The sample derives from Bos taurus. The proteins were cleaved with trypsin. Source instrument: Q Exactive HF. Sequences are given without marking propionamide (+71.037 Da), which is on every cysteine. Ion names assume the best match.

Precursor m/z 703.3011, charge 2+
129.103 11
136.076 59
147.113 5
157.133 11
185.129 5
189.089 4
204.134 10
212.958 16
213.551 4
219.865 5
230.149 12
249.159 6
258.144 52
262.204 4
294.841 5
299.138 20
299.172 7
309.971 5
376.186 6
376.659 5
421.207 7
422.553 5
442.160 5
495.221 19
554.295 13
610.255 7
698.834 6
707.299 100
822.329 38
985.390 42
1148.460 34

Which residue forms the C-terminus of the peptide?
It is lysine (K).

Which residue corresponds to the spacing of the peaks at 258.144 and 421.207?
For a gap of 163.063, the match is tyrosine (Y), with residue mass 163.063.

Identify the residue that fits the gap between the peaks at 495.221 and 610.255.
The spacing of 115.034 matches aspartate (D), whose residue mass is 115.027.

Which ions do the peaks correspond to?
y1-H2O+ = 129.103, imm(Y) = 136.076, y1+ = 147.113, a3+ = 230.149, b3+ = 258.144, b4+ = 421.207, internal YYD = 442.160, y4+ = 495.221, y5+ = 610.255, y6+ = 707.299, y7+ = 822.329, y8+ = 985.390, y9+ = 1148.460

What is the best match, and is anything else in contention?
SGIYYDPDCSSK, 0.99

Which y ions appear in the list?
y1, y4, y5, y6, y7, y8 and y9.

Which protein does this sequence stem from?
Procathepsin L (CTSL, P25975), residues 262 to 273; it is shared, with other genes numbering 1.